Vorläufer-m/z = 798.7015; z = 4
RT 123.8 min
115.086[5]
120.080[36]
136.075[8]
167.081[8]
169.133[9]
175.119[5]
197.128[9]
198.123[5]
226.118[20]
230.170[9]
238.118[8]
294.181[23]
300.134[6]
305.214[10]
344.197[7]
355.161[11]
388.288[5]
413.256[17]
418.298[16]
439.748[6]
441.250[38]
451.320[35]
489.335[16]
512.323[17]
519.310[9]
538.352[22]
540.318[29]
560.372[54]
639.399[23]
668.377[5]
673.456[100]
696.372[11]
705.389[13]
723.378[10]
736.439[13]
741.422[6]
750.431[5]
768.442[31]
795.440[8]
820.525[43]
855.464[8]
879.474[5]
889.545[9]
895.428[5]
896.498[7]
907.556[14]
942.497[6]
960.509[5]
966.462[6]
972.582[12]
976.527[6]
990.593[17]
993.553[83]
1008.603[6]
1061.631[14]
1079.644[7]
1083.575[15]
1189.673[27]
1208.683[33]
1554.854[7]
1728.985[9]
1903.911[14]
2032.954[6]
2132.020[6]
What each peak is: 120.080: imm F, 169.133: int PV-28, 197.128: int PV, 198.123: int PQ-28, 226.118: int PQ, 294.181: int PPV, 305.214: intact tag, 344.197: int PVF, 355.161: int PQE, 418.298: b1, 439.748: y5-18^2, 441.250: int PPVF, 451.320: y1, 489.335: b2, 538.352: y2, 540.318: int PPVFV, 560.372: b3, 639.399: y3, 673.456: b4, 750.431: y4-18, 768.442: y4, 820.525: b5, 879.474: y5-17, 889.545: b6-18, 896.498: y5, 907.556: b6, 976.527: y6-17, 990.593: b7-18, 993.553: y6, 1008.603: b7, 1061.631: b8-18, 1079.644: b8, 1189.673: y8, 1208.683: b9, 1728.985: y13
Shortlist:
  [+304.2071]-LAALFSTAEPSAPPVFVPVPQETSK[+304.2071] (confidence 99%)
Molecular formula: C136[13C]14H237N29[15N]4O42
Calculated mass: 3190.7775 Da
Precursor mass error: -0.2 ppm
Bonds covered: 17 of 24
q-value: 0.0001
Neutral mass: 3190.777 Da
Stretches of unproven order: P10-A12, P13-V17, P18-V19

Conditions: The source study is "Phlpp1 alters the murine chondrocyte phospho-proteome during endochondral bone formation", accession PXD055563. Sample species: Mus musculus. Conditions of this sample: material: chondrocytes; extract: total protein (unenriched); fraction: 08. Peptides were generated by digestion with trypsin. What were the spectra measured on? Orbitrap Fusion Lumos.